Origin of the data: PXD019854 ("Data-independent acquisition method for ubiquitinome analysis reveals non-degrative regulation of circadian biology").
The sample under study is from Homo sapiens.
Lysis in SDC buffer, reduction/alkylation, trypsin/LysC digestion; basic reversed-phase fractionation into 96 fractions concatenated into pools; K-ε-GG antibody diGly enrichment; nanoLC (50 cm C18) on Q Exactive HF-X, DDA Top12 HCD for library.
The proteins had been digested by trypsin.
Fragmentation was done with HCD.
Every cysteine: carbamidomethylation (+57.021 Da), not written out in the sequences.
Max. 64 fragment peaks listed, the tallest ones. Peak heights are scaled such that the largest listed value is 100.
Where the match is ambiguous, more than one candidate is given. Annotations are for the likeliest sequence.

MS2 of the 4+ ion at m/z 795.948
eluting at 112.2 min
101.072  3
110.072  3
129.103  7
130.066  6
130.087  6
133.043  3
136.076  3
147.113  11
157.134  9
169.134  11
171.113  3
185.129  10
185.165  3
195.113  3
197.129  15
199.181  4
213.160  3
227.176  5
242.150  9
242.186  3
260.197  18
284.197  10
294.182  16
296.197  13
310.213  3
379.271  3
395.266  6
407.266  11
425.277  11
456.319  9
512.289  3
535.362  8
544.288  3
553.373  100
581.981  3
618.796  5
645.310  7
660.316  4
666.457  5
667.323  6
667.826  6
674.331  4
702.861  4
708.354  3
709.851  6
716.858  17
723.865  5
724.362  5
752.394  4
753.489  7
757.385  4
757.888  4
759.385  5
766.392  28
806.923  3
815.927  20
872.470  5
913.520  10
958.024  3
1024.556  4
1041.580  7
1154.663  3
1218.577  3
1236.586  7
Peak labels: y1 +K at 147.11; y2 +L at 260.20; y4 +PV at 456.32; y5 +P at 553.37; y6 +I at 666.46; y7 +S at 753.49; y8 +C at 913.52; y9 +Q at 1041.58; y10 +L at 1154.66; b2 +LA at 185.13; b10 at 1236.59; b10++ at 618.80; b11++ +P at 667.32; b12++ +V at 716.86; b13++ +V at 766.39; b14++ +V at 815.93; b15++ +I at 872.47; y1-H2O at 129.10; y1-NH3 at 130.09; y2-H2O at 242.19; y9-NH3 at 1024.56; y9-H2O++ at 512.29; b10-H2O at 1218.58; b13-H2O++ at 757.39; b14-H2O++ at 806.92; a2 at 157.13; int(PV-CO) at 169.13; int(LG) at 171.11; int(VI-CO) at 185.17; int(PP) at 195.11; int(PV) at 197.13; int(IL-CO) at 199.18; int(VI) at 213.16; int(IL) at 227.18; int(LQ) at 242.15; int(ILG) at 284.20; int(PPV) at 294.18; int(PVV) at 296.20; int(PVL) at 310.21; int(PVVV) at 395.27; int(IPPV) at 407.27; imm Q at 101.07; imm H at 110.07; imm C(cam) at 133.04; b11++ isotope at 667.83; b13-H2O++ isotope at 757.89
Best match: LALCEHPQWTPVVVILGLLQCSIPPVLK
Reliability: firm, 99%
PTMs: only the fixed ones
Theoretical neutral mass: 3179.7603 Da
Share of listed intensity explained: 84%
Cleavages seen: 16 of 27
From protein: Nuclear pore complex protein Nup205 (NUP205, Q92621)
Location: 616-643
Residues the ladder does not order: L1-A2, L3-T10, L16-L18, P25-V26